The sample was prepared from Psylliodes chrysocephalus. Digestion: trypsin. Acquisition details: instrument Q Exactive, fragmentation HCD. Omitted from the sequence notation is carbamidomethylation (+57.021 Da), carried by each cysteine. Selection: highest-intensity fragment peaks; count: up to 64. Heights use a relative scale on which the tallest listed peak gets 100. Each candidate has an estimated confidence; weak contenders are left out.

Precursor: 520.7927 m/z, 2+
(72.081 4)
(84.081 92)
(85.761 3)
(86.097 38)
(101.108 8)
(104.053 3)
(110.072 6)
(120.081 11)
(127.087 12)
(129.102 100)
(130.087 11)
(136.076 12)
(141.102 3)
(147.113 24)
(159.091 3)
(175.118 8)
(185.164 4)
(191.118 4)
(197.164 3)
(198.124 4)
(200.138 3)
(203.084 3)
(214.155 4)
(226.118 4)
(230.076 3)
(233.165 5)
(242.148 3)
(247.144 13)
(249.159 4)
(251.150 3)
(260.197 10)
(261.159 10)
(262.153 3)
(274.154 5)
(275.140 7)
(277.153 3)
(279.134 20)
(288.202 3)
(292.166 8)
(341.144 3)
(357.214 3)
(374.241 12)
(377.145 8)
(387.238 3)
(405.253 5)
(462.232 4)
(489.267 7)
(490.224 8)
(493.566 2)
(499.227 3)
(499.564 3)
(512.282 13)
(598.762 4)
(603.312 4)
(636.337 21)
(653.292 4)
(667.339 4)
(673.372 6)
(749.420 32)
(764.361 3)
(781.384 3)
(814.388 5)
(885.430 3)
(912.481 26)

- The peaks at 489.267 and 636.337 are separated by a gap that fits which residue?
  Taking the difference yields 147.070, in agreement with phenylalanine (F), residue mass 147.068.

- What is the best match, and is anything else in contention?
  {"KYIFDNIK": "very strong"}

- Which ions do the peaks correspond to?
  84.081 [immonium K-NH3]; 86.097 [immonium L/I]; 101.108 [a1+]; 120.081 [immonium F]; 129.102 [y1-H2O+]; 130.087 [y1-NH3+]; 136.076 [immonium Y]; 147.113 [y1+]; 230.076 [internal DN]; 233.165 [internal IF-CO]; 249.159 [internal YI-CO]; 260.197 [y2+]; 261.159 [internal IF]; 274.154 [b2-H2O+]; 275.140 [b2-NH3+]; 277.153 [internal YI]; 292.166 [b2+]; 357.214 [y3-NH3+]; 374.241 [y3+]; 377.145 [internal FDN]; 387.238 [b3-H2O+]; 405.253 [b3+]; 489.267 [y4+]; 512.282 [p-NH3++]; 636.337 [y5+]; 667.339 [b5+]; 749.420 [y6+]; 764.361 [b6-NH3+]; 781.384 [b6+]; 912.481 [y7+]

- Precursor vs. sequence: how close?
  Calc. m/z 520.7924, error +0.6 ppm.

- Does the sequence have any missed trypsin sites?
  1 found, after K1.

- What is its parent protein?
  Apolipophorin (PSYICH_LOCUS3168, A0A9P0CET2), residues 1124 to 1131.